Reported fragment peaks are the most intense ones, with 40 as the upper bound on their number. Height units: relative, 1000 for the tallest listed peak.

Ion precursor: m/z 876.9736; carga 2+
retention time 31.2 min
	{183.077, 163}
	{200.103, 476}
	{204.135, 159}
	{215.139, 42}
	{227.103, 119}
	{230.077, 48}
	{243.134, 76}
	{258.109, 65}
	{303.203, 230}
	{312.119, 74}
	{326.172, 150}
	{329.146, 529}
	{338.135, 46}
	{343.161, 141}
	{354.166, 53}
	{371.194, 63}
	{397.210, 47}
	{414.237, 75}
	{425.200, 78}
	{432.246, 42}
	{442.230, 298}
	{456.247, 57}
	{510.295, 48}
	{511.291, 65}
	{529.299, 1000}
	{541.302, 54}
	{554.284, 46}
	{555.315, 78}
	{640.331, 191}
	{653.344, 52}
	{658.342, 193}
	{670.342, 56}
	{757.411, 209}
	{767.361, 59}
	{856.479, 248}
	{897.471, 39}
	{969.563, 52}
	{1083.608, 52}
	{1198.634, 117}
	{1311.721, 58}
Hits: {"AQELIN[Deamidated]NIVVEPEVGK": "99%"}
Modifications: deamidation on N6
Elemental formula: C77H129N19O27
Precursor mass error: +1.2 ppm
Intensity explained: 94%
Cleavages seen: 13 of 15
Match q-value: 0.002
Source protein: Polyribonucleotide nucleotidyltransferase (pnp, Q18BI4)
Protein positions: 610-625
Protein's organism: Clostridioides difficile
Observed mass: 1751.933 Da
Stretches of unproven order: A1-Q2, G15-K16
Interpreted peaks:
	{183.077, 163} (b2-17)
	{200.103, 476} (b2)
	{204.135, 159} (y2)
	{215.139, 42} (internal EL-28)
	{227.103, 119} (internal EP)
	{230.077, 48} (internal N[Deamidated]N)
	{243.134, 76} (internal EL)
	{258.109, 65} (internal QE)
	{303.203, 230} (y3)
	{312.119, 74} (b3-17)
	{326.172, 150} (internal VEP)
	{329.146, 529} (b3)
	{338.135, 46} (?)
	{343.161, 141} (internal IN[Deamidated]N)
	{354.166, 53} (?)
	{371.194, 63} (internal QEL)
	{397.210, 47} (?)
	{414.237, 75} (y4-18)
	{425.200, 78} (b4-17)
	{432.246, 42} (y4)
	{442.230, 298} (b4)
	{456.247, 57} (internal LIN[Deamidated]N)
	{510.295, 48} (?)
	{511.291, 65} (y5-18)
	{529.299, 1000} (y5)
	{541.302, 54} (?)
	{554.284, 46} (?)
	{555.315, 78} (b5)
	{640.331, 191} (y6-18)
	{653.344, 52} (?)
	{658.342, 193} (y6)
	{670.342, 56} (b6)
	{757.411, 209} (y7)
	{767.361, 59} (b7-17)
	{856.479, 248} (y8)
	{897.471, 39} (b8)
	{969.563, 52} (y9)
	{1083.608, 52} (y10)
	{1198.634, 117} (y11)
	{1311.721, 58} (y12)

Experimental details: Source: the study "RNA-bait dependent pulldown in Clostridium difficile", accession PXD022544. Organism(s): Clostridioides difficile 630. Bait RNAs coupled to adaptor-biotin streptavidin Dynabeads M-270; lysate applied, washed, eluted with LDS sample buffer; LC-MS/MS on Orbitrap Fusion. Recorded for this sample: strain: 630; material: cell lysate; extract: RNA-bait pull-down eluate (streptavidin beads). Proteins were proteolysed with trypsin. The peptide ions were fragmented by HCD; the mass spectrometer was Orbitrap Fusion.